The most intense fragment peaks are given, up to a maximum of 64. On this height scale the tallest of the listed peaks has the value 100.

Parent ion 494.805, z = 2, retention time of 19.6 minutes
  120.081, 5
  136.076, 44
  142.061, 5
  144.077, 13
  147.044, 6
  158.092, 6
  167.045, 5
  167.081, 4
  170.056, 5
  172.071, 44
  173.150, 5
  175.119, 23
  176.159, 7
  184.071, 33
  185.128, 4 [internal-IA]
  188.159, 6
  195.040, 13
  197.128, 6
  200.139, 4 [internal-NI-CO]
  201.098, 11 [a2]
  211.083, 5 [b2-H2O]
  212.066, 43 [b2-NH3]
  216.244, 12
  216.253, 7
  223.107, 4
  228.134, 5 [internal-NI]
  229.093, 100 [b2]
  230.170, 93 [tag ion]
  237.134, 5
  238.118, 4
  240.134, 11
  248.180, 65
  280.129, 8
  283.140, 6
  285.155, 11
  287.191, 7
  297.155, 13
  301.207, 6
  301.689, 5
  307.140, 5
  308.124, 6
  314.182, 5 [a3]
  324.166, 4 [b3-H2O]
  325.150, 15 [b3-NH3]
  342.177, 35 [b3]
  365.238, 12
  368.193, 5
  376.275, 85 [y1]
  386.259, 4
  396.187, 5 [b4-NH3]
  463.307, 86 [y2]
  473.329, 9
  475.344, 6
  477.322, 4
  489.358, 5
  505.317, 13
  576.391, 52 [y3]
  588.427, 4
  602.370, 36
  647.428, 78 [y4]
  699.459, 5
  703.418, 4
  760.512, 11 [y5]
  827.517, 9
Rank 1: NNIALSK[TMT6plex] - 99%
Mods: a TMT 6/10/11-plex tag on K7 | Neutral mass: 987.595 Da | Order not fixed by the main ion series: none

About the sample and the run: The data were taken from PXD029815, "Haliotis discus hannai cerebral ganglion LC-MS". Sample origin: Haliotis discus hannai. Sample details: run type: fraction series; material: cerebral ganglion; time of day: 00:00 (group D) and 12:00 (group L) mixed in TMT set. Proteins were subjected to digestion with trypsin. The peptide ions were fragmented by HCD; the mass spectrometer was LTQ FT.